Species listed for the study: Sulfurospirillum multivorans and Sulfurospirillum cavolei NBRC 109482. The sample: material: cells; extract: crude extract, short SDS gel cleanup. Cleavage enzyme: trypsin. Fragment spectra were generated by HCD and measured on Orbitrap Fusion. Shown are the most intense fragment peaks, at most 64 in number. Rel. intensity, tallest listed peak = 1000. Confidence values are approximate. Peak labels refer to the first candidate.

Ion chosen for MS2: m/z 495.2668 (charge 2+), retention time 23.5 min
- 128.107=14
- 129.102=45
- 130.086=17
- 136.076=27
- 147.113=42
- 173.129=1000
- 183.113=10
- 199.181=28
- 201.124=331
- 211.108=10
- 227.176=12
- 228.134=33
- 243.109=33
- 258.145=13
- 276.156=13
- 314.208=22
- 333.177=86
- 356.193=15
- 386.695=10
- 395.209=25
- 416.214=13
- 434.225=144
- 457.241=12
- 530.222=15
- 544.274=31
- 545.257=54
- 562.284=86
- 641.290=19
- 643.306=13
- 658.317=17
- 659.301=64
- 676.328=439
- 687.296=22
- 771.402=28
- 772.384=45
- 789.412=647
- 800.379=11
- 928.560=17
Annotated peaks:
ion	m/z
y1 +K	147.113
y2 +E	276.156
y3 +G	333.177
y4 +T	434.225
y5 +Q	562.284
y6 +N	676.328
y7 +L	789.412
y7²⁺	395.209
b2 +SL	201.124
b3 +L	314.208
y1-H2O	129.102
y1-NH3	130.086
y2-H2O	258.145
y4-H2O	416.214
y5-H2O	544.274
y5-NH3	545.257
y6-H2O	658.317
y6-NH3	659.301
y7-H2O	771.402
y7-NH3	772.384
y7-NH3²⁺	386.695
b2-H2O	183.113
a2	173.129
int(LL-CO)	199.181
int(LL)	227.176
int(LN)	228.134
int(NQ)	243.109
int(LNQ)	356.193
int(LNQT)	457.241
Candidate peptides:
  SLLNQTGEK	high
Elemental formula: C41H72N12O16
Theoretical neutral mass: 988.5189 Da
Precursor error: +0.1 ppm
Cleavages seen: 7 of 8
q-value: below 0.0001
Protein's organism: Sulfurospirillum multivorans